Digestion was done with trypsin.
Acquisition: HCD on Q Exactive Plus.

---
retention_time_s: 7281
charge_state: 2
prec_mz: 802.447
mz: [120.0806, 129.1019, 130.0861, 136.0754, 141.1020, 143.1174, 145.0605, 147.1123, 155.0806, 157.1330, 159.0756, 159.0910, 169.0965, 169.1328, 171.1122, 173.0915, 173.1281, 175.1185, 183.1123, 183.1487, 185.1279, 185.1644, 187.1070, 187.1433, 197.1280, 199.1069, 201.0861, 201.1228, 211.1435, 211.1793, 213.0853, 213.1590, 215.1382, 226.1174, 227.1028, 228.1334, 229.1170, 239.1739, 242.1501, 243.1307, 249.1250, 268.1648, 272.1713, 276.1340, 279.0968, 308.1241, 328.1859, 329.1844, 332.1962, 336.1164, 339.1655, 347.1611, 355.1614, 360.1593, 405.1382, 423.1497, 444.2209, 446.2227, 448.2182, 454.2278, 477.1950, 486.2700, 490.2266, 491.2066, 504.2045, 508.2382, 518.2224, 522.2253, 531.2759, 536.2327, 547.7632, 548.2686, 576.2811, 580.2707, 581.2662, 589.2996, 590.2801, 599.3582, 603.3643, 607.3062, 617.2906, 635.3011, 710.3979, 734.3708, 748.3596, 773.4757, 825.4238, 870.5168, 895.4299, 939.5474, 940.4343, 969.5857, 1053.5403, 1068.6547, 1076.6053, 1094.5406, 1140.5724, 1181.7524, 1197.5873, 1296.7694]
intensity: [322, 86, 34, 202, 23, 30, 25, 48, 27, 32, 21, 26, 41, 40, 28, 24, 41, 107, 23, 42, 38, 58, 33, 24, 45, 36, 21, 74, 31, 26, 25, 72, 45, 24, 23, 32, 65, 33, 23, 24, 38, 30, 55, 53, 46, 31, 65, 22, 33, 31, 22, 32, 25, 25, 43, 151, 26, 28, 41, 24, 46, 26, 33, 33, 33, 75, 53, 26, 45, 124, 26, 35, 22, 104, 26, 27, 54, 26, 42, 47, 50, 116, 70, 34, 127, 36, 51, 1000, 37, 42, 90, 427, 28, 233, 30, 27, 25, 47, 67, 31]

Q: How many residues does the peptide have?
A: It contains 15 residues.

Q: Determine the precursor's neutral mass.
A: Evaluating 2 × (m/z − 1.00728) gives 1602.879 Da.

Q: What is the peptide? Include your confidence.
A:
- SGYDLVVPGIAFLPR	99%

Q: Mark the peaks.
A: y8 (870.5168); y9 (969.5857); immonium F (120.0806); y10 (1068.6547); immonium Y (136.0754); b4 (423.1497); b5 (536.2327); b6 (635.3011); y1 (175.1185); a5 (508.2382); int(DL-28) (201.1228); int(LV) (213.1590); int(DL) (229.1170); int(DLV) (328.1859); int(LV-28) (185.1644); y2 (272.1713); b5-18 (518.2224); b6-18 (617.2906); a6 (607.3062); int(YD) (279.0968); int(VP) (197.1280); b4-18 (405.1382); y5 (603.3643); int(LP-28) (183.1487); int(VP-28) (169.1328); int(IA) (185.1279); b7 (734.3708); int(IAF) (332.1962); int(IA-28) (157.1330); int(GYD) (336.1164); b3 (308.1241); y12 (1296.7694); int(LP) (211.1435); int(PGI) (268.1648); int(GI-28) (143.1174); int(GI) (171.1122); int(PG) (155.0806); int(PGIAF) (486.2700); int(PGIAFL) (599.3582); b2 (145.0605); int(GIA) (242.1501)